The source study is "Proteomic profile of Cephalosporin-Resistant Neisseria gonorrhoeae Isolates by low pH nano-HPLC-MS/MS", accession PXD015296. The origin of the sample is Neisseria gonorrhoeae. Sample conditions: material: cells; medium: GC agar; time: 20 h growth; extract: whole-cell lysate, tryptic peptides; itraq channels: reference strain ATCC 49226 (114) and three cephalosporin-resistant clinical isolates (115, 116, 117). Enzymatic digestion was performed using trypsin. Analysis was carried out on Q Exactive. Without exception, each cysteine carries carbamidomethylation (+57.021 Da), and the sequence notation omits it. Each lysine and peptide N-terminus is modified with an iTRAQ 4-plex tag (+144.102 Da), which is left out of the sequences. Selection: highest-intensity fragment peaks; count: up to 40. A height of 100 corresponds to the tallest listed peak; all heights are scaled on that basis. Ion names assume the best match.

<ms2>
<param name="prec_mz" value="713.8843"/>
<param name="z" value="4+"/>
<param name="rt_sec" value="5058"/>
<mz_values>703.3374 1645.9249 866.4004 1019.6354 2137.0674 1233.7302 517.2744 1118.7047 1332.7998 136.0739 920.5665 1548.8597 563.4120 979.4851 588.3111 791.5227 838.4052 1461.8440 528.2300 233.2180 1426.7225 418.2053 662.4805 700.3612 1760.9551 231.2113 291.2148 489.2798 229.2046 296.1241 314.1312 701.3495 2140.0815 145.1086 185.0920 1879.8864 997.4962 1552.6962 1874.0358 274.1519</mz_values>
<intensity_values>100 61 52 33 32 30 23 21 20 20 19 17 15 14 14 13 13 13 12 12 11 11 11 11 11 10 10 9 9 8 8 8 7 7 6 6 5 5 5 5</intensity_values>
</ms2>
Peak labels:
703.3374 → b6
1645.9249 → y12
866.4004 → b7
1019.6354 → y6
1233.7302 → y8
517.2744 → b4
1118.7047 → y7
1332.7998 → y9
136.0739 → immonium Y
920.5665 → y5
1548.8597 → y11
563.4120 → y2
979.4851 → b8
588.3111 → b5
791.5227 → y4
838.4052 → a7
1461.8440 → y10
528.2300 → internal PSEVD
418.2053 → b3
662.4805 → y3
1760.9551 → y13
291.2148 → y1
489.2798 → a4
145.1086 → cleaved tag
185.0920 → internal PS
1874.0358 → y14
274.1519 → b1
Peptide call: ESGVADYILDPSEVDVVEEVKK
Certainty: 99%
Competing matches: nothing close
Modified residues: only the fixed ones; Elemental formula: C118[13C]9H206N27[15N]3O43; Calculated monoisotopic mass: 2851.5068 Da; Precursor mass error: +0.5 ppm; Bond coverage: 20 of 21; Protein match: (R,R)-butanediol dehydrogenase (budC, Q5FA46); Organism: Neisseria gonorrhoeae; Order not fixed by the main ion series: S2-G3